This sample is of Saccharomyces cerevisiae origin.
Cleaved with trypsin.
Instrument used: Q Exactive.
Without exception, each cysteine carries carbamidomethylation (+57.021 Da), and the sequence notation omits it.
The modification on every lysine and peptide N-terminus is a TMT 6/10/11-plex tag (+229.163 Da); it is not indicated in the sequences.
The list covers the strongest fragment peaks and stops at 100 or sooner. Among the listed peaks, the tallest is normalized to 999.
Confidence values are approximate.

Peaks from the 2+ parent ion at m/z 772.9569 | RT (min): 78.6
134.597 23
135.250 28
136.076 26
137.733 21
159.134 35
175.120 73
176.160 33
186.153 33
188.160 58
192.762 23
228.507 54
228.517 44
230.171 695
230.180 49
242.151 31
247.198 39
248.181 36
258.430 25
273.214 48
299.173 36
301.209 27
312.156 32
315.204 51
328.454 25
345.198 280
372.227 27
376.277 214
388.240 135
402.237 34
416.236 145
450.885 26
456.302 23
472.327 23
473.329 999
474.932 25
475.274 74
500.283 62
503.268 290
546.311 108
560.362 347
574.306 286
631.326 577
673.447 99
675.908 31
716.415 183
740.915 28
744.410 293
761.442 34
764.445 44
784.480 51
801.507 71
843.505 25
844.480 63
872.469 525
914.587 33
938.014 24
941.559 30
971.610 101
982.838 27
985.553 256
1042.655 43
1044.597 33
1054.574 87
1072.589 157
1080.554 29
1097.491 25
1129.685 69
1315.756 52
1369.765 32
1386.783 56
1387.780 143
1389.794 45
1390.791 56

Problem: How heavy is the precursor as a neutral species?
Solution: 1543.899 Da, which is the difference m/z − 1.00728 multiplied by 2.

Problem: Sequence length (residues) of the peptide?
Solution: 10 residues in total.

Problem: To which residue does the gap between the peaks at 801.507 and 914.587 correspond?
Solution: With a residue mass of 113.084, leucine or isoleucine (L/I) matches the gap of 113.080.

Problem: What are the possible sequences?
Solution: SEQGILNTPK
Estimated probability: 0.98

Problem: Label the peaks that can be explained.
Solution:
ion	m/z
y1	376.277
y2	473.329
y5	801.507
y6	914.587
y7	971.610
b3	574.306
b4	631.326
b5	744.410
b8	1072.589
y2-NH3	456.302
y5-NH3	784.480
b8-H2O	1054.574
a3	546.311
a5	716.415
a8	1044.597
precursor-NH3^2	764.445
internal QGI	299.173
intact tag	230.171

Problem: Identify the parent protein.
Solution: SED5-binding protein 2 (SFB2, P53953), residues 417 to 426.

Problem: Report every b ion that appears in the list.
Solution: b3, b4, b5 and b8.

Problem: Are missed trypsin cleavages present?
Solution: It has none.